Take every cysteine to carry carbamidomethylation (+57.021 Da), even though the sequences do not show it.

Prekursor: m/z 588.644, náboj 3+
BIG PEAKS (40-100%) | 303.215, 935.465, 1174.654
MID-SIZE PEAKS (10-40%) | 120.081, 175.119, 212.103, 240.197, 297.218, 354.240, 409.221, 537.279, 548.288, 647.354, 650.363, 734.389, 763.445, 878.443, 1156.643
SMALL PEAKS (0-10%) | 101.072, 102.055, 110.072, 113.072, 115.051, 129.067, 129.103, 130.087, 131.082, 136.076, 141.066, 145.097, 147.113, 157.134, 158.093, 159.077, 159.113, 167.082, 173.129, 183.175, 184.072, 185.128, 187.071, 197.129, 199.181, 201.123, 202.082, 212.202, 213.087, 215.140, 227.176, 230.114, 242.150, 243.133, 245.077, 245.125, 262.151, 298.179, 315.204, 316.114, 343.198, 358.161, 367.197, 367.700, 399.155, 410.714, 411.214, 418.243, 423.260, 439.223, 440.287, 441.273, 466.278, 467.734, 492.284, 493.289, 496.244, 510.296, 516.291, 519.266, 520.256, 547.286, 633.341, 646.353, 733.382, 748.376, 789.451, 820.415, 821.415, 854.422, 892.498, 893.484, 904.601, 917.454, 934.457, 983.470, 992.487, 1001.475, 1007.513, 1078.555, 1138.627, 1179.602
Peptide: GTALIETADELLQFSR [secure, 99%]
PTMs: none
Cleavages seen: 13 of 15
Neutral mass: 1762.910 Da
Residues whose order the peaks leave open: G1-T2, I5-E6
Explained peaks: 537.28 (y(4)), 650.36 (y(5)), 409.22 (y(3)), 175.12 (y(1)), 212.10 (b(3)-H2O), 120.08 (imm F), 763.45 (y(6)), 1007.51 (y(8)), 343.20 (b(4)), 262.15 (y(2)), 230.11 (b(3)), 520.26 (y(4)-NH3), 141.07 (b(2)-H2O), 102.06 (imm E), 1078.56 (y(9)), 101.07 (imm Q), 892.50 (y(7)), 519.27 (y(4)-H2O), 315.20 (a(4)), 159.08 (b(2)), 1179.60 (y(10)), 131.08 (a(2)), 358.16 (DEL internal), 1001.48 (b(10)), 316.11 (ADE internal), 158.09 (y(1)-NH3), 983.47 (b(10)-H2O), 633.34 (y(5)-NH3), 245.13 (y(2)-NH3), 854.42 (b(9)-H2O)

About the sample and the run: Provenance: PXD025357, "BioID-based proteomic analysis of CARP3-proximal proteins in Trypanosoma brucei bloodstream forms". Organism of origin: Trypanosoma brucei. Conditions of this sample: material: cells; time: bloodstream form. Protease used: trypsin. The experiment used Q Exactive as its mass spectrometer. Note that fragments of known charge are reported as if singly charged.